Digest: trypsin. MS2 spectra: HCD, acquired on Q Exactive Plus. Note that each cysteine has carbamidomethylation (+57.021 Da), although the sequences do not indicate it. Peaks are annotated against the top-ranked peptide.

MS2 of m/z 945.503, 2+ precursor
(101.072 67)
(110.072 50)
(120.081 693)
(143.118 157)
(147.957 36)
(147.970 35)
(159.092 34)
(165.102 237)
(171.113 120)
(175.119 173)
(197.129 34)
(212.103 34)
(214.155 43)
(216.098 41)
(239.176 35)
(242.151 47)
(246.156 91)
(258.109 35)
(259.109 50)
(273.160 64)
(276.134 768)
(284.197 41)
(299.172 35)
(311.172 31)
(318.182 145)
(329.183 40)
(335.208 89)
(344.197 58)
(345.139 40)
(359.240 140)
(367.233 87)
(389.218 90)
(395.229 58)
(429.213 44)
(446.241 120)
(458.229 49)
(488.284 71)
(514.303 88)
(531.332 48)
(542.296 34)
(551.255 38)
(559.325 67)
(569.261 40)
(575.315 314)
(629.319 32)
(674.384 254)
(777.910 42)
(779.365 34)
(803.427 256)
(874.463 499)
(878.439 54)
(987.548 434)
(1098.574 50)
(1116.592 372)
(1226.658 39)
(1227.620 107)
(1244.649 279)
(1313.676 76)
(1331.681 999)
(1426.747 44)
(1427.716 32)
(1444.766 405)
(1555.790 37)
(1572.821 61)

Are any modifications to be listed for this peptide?
No, none.

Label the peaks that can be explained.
[(101.072, "imm. Q"), (120.081, "imm. F"), (143.118, "a2"), (171.113, "b2"), (175.119, "y1"), (214.155, "int. QL-CO"), (216.098, "int. SQ"), (242.151, "int. QL"), (246.156, "y2"), (258.109, "int. QE"), (276.134, "int. FQ"), (311.172, "int. QLS-H2O"), (318.182, "b3"), (329.183, "int. QLS"), (345.139, "int. SQE"), (359.240, "y3"), (389.218, "int. IFQ"), (429.213, "b4-NH3"), (446.241, "b4"), (488.284, "y4"), (531.332, "a5"), (542.296, "b5-NH3"), (559.325, "b5"), (575.315, "y5"), (674.384, "y6"), (777.910, "y14-H2O²⁺"), (803.427, "y7"), (874.463, "y8"), (987.548, "y9"), (1098.574, "y10-H2O"), (1116.592, "y10"), (1227.620, "y11-NH3"), (1244.649, "y11"), (1313.676, "y12-H2O"), (1331.681, "y12"), (1426.747, "y13-H2O"), (1444.766, "y13"), (1555.790, "y14-NH3"), (1572.821, "y14")]

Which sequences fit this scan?
GIFQLSQELAEVSELAR
Confidence: 0.99
Lower-ranked matches: none